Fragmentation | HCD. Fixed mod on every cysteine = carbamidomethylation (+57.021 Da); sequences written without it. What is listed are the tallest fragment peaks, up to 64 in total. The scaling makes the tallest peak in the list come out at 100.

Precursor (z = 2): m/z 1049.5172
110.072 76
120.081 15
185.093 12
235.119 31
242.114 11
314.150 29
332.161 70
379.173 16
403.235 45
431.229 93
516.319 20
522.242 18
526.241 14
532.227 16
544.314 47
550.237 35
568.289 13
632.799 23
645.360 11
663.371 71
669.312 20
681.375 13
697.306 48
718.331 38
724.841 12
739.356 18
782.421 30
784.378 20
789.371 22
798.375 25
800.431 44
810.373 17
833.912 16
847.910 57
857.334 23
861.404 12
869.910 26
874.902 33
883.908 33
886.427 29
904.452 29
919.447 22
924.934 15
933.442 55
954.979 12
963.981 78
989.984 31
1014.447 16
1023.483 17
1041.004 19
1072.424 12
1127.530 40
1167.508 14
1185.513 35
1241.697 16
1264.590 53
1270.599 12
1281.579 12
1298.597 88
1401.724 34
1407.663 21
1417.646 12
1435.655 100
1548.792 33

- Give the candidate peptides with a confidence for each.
  1. GNPGSHFCGGTLIHPSFVLT	secure

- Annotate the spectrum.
  110.07 (imm(H)), 120.08 (imm(F)), 185.09 (int(PS)), 235.12 (int(HP)), 242.11 (int(PGS)), 314.15 (int(PSF-H2O)), 332.16 (int(PSF)), 379.17 (int(PGSH)), 431.23 (int(PSFV)), 522.24 (a6), 526.24 (int(PGSHF)), 532.23 (b6-H2O), 544.31 (int(PSFVL)), 550.24 (b6), 645.36 (y6-H2O), 663.37 (y6), 669.31 (a7), 697.31 (b7), 718.33 (b14^2), 782.42 (y7-H2O), 800.43 (y7), 810.37 (b16^2), 857.33 (b8), 874.90 (b17-H2O^2), 883.91 (b17^2), 924.93 (b18-NH3^2), 933.44 (b18^2), 954.98 (y18-H2O^2), 963.98 (y18^2), 989.98 (b19^2), 1041.00 (prec-NH3^2), 1072.42 (b11), 1167.51 (b12-H2O), 1185.51 (b12), 1241.70 (y12), 1270.60 (a13), 1281.58 (b13-NH3), 1298.60 (b13), 1401.72 (y13), 1407.66 (a14), 1417.65 (b14-H2O), 1435.66 (b14), 1548.79 (y14)

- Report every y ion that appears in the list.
  y6, y7, y12, y13, y14 and y18.

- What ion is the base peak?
  m/z 1435.655, ion b14, the first 14 residues (GNPGSHFCGGTLIH), charge 1+.